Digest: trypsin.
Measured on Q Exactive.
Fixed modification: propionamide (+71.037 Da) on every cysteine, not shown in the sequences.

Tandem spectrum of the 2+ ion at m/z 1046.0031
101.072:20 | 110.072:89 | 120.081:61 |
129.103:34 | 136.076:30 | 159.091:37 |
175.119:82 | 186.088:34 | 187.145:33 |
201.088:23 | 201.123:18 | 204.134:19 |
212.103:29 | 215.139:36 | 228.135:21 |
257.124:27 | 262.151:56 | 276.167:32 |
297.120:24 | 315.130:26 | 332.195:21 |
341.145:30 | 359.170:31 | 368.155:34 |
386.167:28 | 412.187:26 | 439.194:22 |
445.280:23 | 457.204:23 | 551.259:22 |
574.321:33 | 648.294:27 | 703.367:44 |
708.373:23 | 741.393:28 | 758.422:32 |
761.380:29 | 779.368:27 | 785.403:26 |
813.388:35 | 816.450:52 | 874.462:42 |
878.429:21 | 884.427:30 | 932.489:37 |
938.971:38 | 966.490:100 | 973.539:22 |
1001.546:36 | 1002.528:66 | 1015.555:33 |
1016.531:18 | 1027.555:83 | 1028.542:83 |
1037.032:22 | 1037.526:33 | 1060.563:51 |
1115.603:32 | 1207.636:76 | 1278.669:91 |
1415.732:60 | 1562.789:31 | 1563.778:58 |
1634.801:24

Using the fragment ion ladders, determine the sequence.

With a charge of 2+, the precursor at m/z 1046.0031 amounts to 2089.992 Da as a neutral molecule.

y series, reading in from the C-terminus, initial value water plus a proton (19.018):
y2 204.134: +185.116 = a gap consistent with G + K
y3 332.195: +128.061 = Q
y4 445.280: +113.085 = L/I
y5 574.321: +129.041 = E
y6 703.367: +129.046 = E
y7 816.450: +113.083 = L/I
y8 1002.528: +186.078 = W
y9 1115.603: +113.075 = L/I
y(n) 1563.778: +448.175 = a stretch that the mass alone does not identify
y(n) 1634.801: +71.023 = A
Interval from the last y ion to the full peptide (MH+): 456.20 = a stretch that the mass alone does not identify

Reading the b ions from the N-terminus, with a proton (1.007) as the start:
b2 201.088: +200.081 = a gap consistent with A + E
b(n) 315.130: +114.042 = a mass that would fit N, or G + G
b(n) 386.167: +71.037 = A
b(n) 457.204: +71.037 = A

From these steps alone: [200.081 Da][114.042 Da]AAA[448.175 Da]LWLEELQ[185.116 Da]. Mass does not tell L from I, so L stands for either.

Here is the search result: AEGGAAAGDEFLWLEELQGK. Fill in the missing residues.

The gap of 200.081 is AE, calculated 200.080.
The gap of 114.042 is GG, calculated 114.043.
The gap of 448.175 is GDEF, calculated 448.159.
The gap of 185.116 is GK, calculated 185.116.
The peptide's calculated mass is 2089.996 Da.

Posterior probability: 99%
Marked peaks: 101.072: imm. Q, 120.081: imm. F, 129.103: y1-18, 159.091: imm. W, 186.088: int. GGA, 201.088: b2, 204.134: y2, 257.124: int. GGAA, 297.120: b4-18, 315.130: b4, 332.195: y3, 368.155: b5-18, 386.167: b5, 439.194: b6-18, 445.280: y4, 457.204: b6, 574.321: y5, 703.367: y6, 816.450: y7, 1002.528: y8, 1115.603: y9, 1563.778: y13, 1634.801: y14